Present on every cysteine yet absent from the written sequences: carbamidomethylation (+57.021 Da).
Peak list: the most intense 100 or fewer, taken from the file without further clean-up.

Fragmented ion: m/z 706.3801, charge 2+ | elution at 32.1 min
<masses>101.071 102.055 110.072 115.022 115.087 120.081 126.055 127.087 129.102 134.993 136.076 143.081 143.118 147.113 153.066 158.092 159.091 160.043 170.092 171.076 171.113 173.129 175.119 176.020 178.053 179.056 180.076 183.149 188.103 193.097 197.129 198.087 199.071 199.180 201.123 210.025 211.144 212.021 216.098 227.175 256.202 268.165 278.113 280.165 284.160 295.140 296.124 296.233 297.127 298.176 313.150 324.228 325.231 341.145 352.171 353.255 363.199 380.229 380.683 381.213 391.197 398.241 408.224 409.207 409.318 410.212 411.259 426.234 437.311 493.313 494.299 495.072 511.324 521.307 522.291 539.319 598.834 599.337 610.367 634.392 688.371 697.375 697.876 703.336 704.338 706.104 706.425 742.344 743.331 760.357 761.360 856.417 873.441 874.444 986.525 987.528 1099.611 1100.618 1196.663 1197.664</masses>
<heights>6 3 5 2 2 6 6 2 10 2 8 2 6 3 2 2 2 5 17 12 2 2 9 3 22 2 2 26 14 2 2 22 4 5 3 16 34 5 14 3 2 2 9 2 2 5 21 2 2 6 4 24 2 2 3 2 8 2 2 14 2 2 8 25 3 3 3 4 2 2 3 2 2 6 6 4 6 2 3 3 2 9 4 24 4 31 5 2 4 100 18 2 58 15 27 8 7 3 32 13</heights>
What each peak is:
y1 +R: 175.119
y3 +ST: 363.199
y6 +PNE: 703.336
y6++: 352.171
y7 +G: 760.357
y7++: 380.683
y8 +L: 873.441
y9 +L: 986.525
y10 +L: 1099.611
y11 +P: 1196.663
y11++: 598.834
b2 +QS: 216.098
b3 +P: 313.150
b4 +L: 426.234
b5 +L: 539.319
y1-NH3: 158.092
y7-H2O: 742.344
y7-NH3: 743.331
y8-NH3: 856.417
b2-H2O: 198.087
b2-NH3: 199.071
b3-H2O: 295.140
b3-NH3: 296.124
b4-H2O: 408.224
b4-NH3: 409.207
b5-H2O: 521.307
b5-NH3: 522.291
b6-H2O: 634.392
a1: 101.071
a2: 188.103
a4: 398.241
a5: 511.324
prec-H2O++: 697.375
int(LG-CO): 143.118
int(LG): 171.113
int(PL-CO): 183.149
int(LL-CO): 199.180
int(PL): 211.144
int(LL): 227.175
int(LGP): 268.165
int(SPL-H2O): 280.165
int(SPL): 298.176
int(PLL): 324.228
int(PNE): 341.145
int(SPLL): 411.259
int(PLLL): 437.311
imm. E: 102.055
b3-NH3 isotope: 297.127
int(PLL) isotope: 325.231
b4-NH3 isotope: 410.212
y11++ isotope: 599.337
prec-H2O++ isotope: 697.876
y6 isotope: 704.338
y7 isotope: 761.360
y8 isotope: 874.444
y9 isotope: 987.528
y10 isotope: 1100.618
y11 isotope: 1197.664
Match: QSPLLLGPNESTR (confidence 99%)
Molecular formula: C60H102N18O21; Mass error: -0.7 ppm; Intensity explained: 74%; Bonds covered: 8 of 12; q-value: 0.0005; Precursor neutral mass: 1410.746 Da; Residues the ladder does not order: Q1-S2, P8-E10, S11-T12

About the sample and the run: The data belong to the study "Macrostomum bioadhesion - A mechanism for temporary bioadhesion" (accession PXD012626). The material is from Macrostomum lignano. Experimental condition: strain: DV1; material: adhesive footprints. Proteolysis: trypsin. Instrument: Q Exactive; fragmentation: HCD.